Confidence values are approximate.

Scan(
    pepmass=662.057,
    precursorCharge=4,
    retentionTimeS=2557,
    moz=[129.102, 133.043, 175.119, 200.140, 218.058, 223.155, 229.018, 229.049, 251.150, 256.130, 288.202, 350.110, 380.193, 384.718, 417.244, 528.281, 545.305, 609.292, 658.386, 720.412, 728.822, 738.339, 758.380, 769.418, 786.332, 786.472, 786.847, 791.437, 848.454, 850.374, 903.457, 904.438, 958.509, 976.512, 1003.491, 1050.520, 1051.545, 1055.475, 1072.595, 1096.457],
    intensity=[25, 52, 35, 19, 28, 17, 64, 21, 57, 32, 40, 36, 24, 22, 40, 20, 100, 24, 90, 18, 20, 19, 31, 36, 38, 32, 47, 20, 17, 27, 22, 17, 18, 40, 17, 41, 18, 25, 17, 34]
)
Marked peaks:
133.04  immonium C(cam)
175.12  y1
218.06  int(GC(cam))
223.16  a2
251.15  b2
288.20  y2
380.19  b3
384.72  y6-H2O++
417.24  y3
528.28  y4-NH3
545.31  y4
609.29  b5
658.39  y5
728.82  b13++
738.34  b6
769.42  y6-NH3
786.33  b14++
850.37  b16++
1003.49  y8
1055.48  b9
Possible peptides:
* IHETQETTDKSADDAGC(cam)QLQELR [99%]
Bond coverage: 14 of 22
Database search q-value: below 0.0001
Species: Homo sapiens

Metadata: Taxon: Homo sapiens. The sample: material: frontal cortex; clinical group: Alzheimer's disease. The digest was prepared with trypsin. MS2 spectra: HCD, acquired on Orbitrap Eclipse.